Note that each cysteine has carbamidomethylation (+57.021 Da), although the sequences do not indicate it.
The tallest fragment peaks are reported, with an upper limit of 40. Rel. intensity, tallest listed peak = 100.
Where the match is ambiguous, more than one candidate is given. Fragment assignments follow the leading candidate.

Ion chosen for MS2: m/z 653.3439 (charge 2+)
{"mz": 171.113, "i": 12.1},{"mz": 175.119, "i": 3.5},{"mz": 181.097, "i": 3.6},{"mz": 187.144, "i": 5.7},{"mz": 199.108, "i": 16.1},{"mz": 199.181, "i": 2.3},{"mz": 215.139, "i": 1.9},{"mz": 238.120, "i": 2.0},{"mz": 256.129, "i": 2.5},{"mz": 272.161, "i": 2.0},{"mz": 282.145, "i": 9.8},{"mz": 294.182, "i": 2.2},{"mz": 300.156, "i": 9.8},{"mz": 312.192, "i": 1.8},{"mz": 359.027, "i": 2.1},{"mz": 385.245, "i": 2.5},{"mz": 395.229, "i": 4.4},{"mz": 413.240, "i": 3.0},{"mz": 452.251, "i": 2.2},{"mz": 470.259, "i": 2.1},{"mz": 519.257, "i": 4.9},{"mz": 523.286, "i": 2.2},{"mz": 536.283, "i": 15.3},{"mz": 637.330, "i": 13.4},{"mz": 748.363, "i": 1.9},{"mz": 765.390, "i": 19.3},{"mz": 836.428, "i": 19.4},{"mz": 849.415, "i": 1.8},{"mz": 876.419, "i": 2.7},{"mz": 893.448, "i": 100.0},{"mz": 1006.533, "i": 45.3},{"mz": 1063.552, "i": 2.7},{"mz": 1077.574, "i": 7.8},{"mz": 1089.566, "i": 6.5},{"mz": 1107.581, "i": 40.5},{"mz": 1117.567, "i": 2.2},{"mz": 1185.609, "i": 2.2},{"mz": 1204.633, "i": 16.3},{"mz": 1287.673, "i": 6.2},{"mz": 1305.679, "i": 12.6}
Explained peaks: y1 +R 175.119 | y4 +PTY 536.283 | y5 +T 637.330 | y6 +Q 765.390 | y7 +A 836.428 | y8 +G 893.448 | y9 +L 1006.533 | y10 +T 1107.581 | y11 +P 1204.633 | b2 +TP 199.108 | b3 +T 300.156 | b4 +L 413.240 | b5 +G 470.259 | y4-NH3 519.257 | y6-NH3 748.363 | y8-NH3 876.419 | y10-H2O 1089.566 | b2-H2O 181.097 | b3-H2O 282.145 | b4-H2O 395.229 | b5-H2O 452.251 | b6-H2O 523.286 | a2 171.113 | a3 272.161 | a4 385.245 | p 1305.679 | internal-TL-CO 187.144 | internal-TL 215.139 | internal-PTL-H2O 294.182 | internal-PTL 312.192
Best candidate: TPTLGAQTPTYR, secure
Modifications: none | Calculated monoisotopic mass: 1304.6725 Da | Matched intensity: 92% | Bonds covered: 9 of 11 | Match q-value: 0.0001 | Order not fixed by the main ion series: P9-Y11

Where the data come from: The study's record names Spodoptera frugiperda and Trichoplusia ni. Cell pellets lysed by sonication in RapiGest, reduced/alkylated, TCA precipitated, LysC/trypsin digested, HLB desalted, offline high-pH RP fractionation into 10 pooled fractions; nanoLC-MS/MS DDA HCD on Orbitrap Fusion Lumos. Protease for the digest: trypsin. Multiply charged fragments may be listed at their singly charged m/z, since the data were charge-deconvoluted.